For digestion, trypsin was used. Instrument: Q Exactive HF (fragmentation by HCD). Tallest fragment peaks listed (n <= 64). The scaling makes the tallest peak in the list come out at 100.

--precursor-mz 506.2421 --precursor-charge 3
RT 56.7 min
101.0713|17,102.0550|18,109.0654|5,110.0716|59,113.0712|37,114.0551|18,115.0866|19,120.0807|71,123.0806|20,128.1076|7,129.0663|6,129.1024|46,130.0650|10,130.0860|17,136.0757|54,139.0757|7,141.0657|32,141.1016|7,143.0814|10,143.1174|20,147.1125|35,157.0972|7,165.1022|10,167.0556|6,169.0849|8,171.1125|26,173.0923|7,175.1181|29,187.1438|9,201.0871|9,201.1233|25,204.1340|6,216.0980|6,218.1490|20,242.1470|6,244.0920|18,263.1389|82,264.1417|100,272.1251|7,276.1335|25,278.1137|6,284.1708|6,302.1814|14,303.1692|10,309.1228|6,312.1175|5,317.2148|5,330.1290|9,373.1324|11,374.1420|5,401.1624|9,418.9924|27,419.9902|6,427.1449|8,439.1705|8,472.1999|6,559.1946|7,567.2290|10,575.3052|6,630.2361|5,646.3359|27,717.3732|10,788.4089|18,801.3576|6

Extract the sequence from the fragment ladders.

Precursor at m/z 506.2421 and 3+, hence neutral mass 1515.704 Da.

The y series goes from the C-terminus, and its starting value is water plus a proton (19.018):
y1 147.1125: +128.0947 = K
y2 218.1490: +71.0365 = A
y3 317.2148: +99.0658 = V
y5 575.3052: +258.0904 = perhaps E + E
y6 646.3359: +71.0307 = A
y7 717.3732: +71.0373 = A
y8 788.4089: +71.0357 = A
The last y ion falls 728.30 short of MH+, which corresponds to residues not identified by this step

Starting from a proton (1.007), the b series reads from the N-terminus:
b2 244.0920: +243.0847 = a gap consistent with D + Q, or E + N, or G + W
b3 373.1324: +129.0404 = E
b? 559.1946: +186.0622 = a gap consistent with W, or A + D, or E + G
b? 630.2361: +71.0415 = A

Given the precursor mass, the b ion at 630.2361 and the y ion at 788.4089 break bonds that are 99.07 apart: V

What the steps support is [243.0847]E[186.0622]AVAAA[258.0904]VAK; they leave the rest open.

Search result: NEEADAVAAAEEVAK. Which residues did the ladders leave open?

- NE: calculated 243.086, observed 243.0847
- AD: calculated 186.064, observed 186.0622
- EE: calculated 258.085, observed 258.0904
Its calculated mass is 1515.705 Da, and the precursor gives 1515.704.

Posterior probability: 99%
Ion assignments: 147.11 [y(1)], 218.15 [y(2)], 317.21 [y(3)], 575.31 [y(5)], 646.34 [y(6)], 717.37 [y(7)], 788.41 [y(8)], 244.09 [b(2)], 373.13 [b(3)], 559.19 [b(5)], 630.24 [b(6)], 129.10 [y(1)-H2O], 130.09 [y(1)-NH3], 201.12 [y(2)-NH3], 427.14 [b(4)-NH3], 216.10 [a(2)], 102.06 [Imm-E]